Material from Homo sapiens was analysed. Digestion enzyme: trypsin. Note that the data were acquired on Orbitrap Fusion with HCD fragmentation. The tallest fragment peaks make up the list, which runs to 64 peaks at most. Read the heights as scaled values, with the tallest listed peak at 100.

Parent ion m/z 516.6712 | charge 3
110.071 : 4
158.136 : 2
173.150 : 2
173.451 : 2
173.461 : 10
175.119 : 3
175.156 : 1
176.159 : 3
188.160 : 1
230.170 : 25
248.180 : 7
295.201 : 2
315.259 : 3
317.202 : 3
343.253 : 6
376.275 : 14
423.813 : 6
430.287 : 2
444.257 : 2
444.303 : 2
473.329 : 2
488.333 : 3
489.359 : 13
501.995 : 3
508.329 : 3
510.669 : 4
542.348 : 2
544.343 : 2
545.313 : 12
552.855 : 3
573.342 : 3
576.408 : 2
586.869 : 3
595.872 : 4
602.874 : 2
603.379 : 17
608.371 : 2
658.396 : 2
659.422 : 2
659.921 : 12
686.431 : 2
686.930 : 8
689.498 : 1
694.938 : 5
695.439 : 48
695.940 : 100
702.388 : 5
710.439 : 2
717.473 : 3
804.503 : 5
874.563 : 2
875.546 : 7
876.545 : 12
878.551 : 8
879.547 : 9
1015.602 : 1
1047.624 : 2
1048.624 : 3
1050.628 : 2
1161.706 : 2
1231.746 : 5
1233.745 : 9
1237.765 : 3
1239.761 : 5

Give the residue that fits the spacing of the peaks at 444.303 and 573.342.
Measured gap 129.039 versus residue mass 129.043: a match to glutamate (E).

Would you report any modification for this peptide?
Yes. Reportable: a TMT 6/10/11-plex tag on the N-terminus, a TMT 6/10/11-plex tag on K6 and a TMT 6/10/11-plex tag on K7.

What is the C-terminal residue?
K = lysine.

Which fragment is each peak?
* 376.275 = y1
* 423.813 = y3(2+)
* 488.333 = y4(2+)
* 552.855 = y5(2+)
* 603.379 = y6(2+)
* 343.253 = b1
* 444.303 = b2
* 573.342 = b3
* 702.388 = b4
* 586.869 = b6(2+)
* 544.343 = y5-NH3(2+)
* 315.259 = a1
* 510.669 = p-H2O(3+)
* 230.170 = cleaved tag

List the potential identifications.
[TMT6plex]-LTEELK[TMT6plex]K[TMT6plex]
ID confidence: very likely, 95%
Lower-ranked matches: nothing close

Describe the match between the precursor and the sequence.
Calculation gives m/z 516.6707, hence an error of +1.0 ppm.

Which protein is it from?
Suppressor of cytokine signaling 6 (SOCS6, O14544), residues 372 to 378; the same sequence is also encoded elsewhere (other genes: 1).

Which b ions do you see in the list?
b1, b2, b3, b4 and b6.

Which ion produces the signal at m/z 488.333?
m/z 488.333 represents y4(2+), namely the last 4 residues (ELKK), charge 2+.